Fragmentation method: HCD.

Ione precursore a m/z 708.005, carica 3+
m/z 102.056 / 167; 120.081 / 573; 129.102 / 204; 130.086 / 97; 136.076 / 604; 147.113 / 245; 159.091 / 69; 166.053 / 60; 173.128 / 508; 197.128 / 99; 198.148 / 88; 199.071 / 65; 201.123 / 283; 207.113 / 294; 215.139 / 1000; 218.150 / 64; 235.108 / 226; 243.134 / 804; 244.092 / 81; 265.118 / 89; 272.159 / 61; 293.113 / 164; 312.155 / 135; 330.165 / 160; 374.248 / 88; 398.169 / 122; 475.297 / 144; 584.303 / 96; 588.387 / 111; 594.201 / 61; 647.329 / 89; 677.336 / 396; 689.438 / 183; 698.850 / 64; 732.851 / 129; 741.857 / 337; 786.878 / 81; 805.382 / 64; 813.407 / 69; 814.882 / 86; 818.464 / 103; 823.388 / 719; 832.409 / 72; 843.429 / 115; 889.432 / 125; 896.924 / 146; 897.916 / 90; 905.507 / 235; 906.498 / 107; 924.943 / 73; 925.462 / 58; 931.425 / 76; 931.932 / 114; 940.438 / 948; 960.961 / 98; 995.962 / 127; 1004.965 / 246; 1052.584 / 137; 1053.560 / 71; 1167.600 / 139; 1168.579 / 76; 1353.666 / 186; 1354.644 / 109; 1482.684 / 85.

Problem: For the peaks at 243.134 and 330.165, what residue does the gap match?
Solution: The observed gap, 87.031, agrees with the residue mass of serine (S), 87.032.

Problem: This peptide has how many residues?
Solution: 18 residues in total.

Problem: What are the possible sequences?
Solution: IESFYEGEDFSETLTRAK
Probability correct: 99%

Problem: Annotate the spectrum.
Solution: 102.056 imm. E | 120.081 imm. F | 129.102 y1-H2O | 130.086 y1-NH3 | 136.076 imm. Y | 147.113 y1 | 201.123 y2-NH3 | 207.113 internal SF-CO | 215.139 a2 | 218.150 y2 | 235.108 internal SF | 243.134 b2 | 265.118 internal YE-CO | 293.113 internal YE | 312.155 b3-H2O | 330.165 b3 | 374.248 y3 | 398.169 internal SFY | 475.297 y4 | 584.303 y10^2+ | 588.387 y5 | 677.336 y12^2+ | 689.438 y6 | 732.851 y13-H2O^2+ | 741.857 y13^2+ | 814.882 y14-NH3^2+ | 818.464 y7 | 823.388 y14^2+ | 896.924 y15^2+ | 905.507 y8 | 931.425 y16-H2O^2+ | 931.932 y16-NH3^2+ | 940.438 y16^2+ | 995.962 y17-H2O^2+ | 1004.965 y17^2+ | 1052.584 y9 | 1167.600 y10 | 1353.666 y12

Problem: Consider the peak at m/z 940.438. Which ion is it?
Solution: The identity of the m/z 940.438 peak is y16^2+: the last 16 residues (SFYEGEDFSETLTRAK), charge 2+.

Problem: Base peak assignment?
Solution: m/z 215.139, ion a2, the first 2 residues (IE), charge 1+, minus CO.

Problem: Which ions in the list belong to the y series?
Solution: y1, y2, y3, y4, y5, y6, y7, y8, y9, y10, y12, y13, y14, y15, y16 and y17.

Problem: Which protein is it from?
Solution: Endoplasmic reticulum chaperone BiP (HSPA5, P11021), residues 309 to 326.